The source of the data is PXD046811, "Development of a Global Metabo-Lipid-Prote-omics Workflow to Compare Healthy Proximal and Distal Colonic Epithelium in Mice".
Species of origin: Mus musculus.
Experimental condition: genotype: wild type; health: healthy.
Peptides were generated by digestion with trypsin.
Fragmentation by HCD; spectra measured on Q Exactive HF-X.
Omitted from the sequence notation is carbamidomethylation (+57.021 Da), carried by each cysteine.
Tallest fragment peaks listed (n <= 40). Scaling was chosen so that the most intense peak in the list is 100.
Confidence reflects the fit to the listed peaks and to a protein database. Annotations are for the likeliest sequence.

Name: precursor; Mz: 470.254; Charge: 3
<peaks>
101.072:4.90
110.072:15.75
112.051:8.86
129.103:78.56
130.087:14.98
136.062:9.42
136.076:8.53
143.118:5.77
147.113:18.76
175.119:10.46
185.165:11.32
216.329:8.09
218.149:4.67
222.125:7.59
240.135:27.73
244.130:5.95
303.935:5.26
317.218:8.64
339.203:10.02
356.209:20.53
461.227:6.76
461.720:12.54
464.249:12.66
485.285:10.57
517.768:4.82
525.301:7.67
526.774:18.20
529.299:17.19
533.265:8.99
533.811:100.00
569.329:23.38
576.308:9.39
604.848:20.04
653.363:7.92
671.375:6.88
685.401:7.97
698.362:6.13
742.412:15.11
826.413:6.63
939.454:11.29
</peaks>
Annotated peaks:
110.07  Imm-H
129.10  y1-H2O
130.09  y1-NH3
147.11  y1
218.15  y2
240.14  b2-H2O
317.22  y3
339.20  b3-H2O
461.23  y9-H2O++
461.72  y9-NH3++
464.25  p-H2O+++
517.77  y10-H2O++
526.77  y10++
529.30  y5
576.31  y11++
939.45  y9
Matches: {"EKVLGTDHPDVAK": "99%"}
Modified residues: none | Molecular formula: C61H101N17O21 | Matched intensity: 45% | Bonds covered: 7 of 12 | Organism: Mus musculus | Observed mass: 1407.740 Da | Residues the ladder does not order: E1-K2, G5-H8, P9-D10